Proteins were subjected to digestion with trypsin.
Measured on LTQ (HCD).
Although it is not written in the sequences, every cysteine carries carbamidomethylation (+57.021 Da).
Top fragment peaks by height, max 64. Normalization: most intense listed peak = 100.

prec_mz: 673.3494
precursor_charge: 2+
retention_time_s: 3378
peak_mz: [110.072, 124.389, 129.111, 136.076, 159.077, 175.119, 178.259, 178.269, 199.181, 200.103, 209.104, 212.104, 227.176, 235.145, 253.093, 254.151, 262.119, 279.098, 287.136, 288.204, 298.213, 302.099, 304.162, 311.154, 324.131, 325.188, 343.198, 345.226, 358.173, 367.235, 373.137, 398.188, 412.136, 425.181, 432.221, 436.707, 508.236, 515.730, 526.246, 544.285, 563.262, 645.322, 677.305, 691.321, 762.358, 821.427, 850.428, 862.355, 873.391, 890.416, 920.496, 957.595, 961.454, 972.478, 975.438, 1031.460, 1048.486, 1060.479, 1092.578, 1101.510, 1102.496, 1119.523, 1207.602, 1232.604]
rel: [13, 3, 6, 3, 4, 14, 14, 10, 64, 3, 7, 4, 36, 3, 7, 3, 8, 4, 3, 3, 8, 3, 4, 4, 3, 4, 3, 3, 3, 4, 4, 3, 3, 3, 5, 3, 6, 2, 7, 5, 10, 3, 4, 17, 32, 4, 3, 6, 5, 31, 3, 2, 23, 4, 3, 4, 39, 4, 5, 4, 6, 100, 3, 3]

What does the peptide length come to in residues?
It has 12 residues.

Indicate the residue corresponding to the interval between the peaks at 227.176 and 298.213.
The step is 71.037; alanine (A) has residue mass 71.037 and matches it.

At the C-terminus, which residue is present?
Arginine [R].

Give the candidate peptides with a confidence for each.
IIASAQAQMQER
Assignment confidence: 99%

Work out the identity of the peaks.
mz,ion
159.077,int AS
175.119,y1
199.181,a2
200.103,int AQ
227.176,b2
287.136,y2-NH3
298.213,b3
304.162,y2
343.198,int IASA
358.173,int ASAQ
367.235,b4-H2O
432.221,y3
436.707,y7-H2O++
563.262,y4
691.321,y5
762.358,y6
873.391,y7-NH3
890.416,y7
961.454,y8
1031.460,y9-NH3
1048.486,y9
1101.510,y10-H2O
1102.496,y10-NH3
1119.523,y10
1232.604,y11

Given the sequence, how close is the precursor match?
Theory gives m/z 673.3483; the error is then +1.7 ppm.

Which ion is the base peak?
m/z 1119.523 is due to y10, that is, the last 10 residues (ASAQAQMQER), charge 1+.

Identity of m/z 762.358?
m/z 762.358 corresponds to y6, i.e. the last 6 residues (AQMQER), charge 1+.